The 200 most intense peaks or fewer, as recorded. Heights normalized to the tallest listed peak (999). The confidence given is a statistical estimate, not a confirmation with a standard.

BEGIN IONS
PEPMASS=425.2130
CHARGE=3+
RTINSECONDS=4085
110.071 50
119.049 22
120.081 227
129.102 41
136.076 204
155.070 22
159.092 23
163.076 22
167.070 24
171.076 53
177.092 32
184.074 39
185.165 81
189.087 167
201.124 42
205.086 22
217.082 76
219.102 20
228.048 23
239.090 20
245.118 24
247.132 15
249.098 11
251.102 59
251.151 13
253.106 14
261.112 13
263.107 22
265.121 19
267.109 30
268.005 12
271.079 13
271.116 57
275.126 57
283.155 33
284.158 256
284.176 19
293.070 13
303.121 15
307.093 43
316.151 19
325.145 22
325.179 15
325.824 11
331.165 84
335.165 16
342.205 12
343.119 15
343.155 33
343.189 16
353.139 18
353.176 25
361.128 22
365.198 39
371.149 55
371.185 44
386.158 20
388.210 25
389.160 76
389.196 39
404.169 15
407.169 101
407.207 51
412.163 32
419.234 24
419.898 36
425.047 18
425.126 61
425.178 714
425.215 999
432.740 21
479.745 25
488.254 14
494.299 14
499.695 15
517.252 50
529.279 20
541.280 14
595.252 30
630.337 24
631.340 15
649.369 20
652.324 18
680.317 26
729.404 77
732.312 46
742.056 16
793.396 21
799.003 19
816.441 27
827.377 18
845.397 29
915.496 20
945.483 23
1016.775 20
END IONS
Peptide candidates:
- SEVILHHEYF, 99%
Chemical formula: C60H84N14O17
Calculated monoisotopic mass: 1272.6139 Da
Precursor error: +2.6 ppm
Intensity explained: 39%
Bonds covered: 7 of 9
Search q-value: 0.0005
Precursor neutral mass: 1272.617 Da
Labelled peaks: 595.25 [y4] | 732.31 [y5] | 845.40 [y6] | 479.75 [y7 2+] | 529.28 [y8 2+] | 217.08 [b2] | 316.15 [b3] | 816.44 [b7] | 945.48 [b8] | 189.09 [a2] | 425.22 [prec 3+] | 342.21 [int EVI] | 386.16 [int HHE-H2O] | 388.21 [int LHH] | 404.17 [int HHE] | 517.25 [int LHHE] | 110.07 [imm(H)] | 120.08 [imm(F)] | 136.08 [imm(Y)]

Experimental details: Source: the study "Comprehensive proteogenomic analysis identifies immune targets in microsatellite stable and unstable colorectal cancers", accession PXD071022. Organism(s): Homo sapiens. Sample preparation did not include digestion with a protease. MS used: Orbitrap Ascend.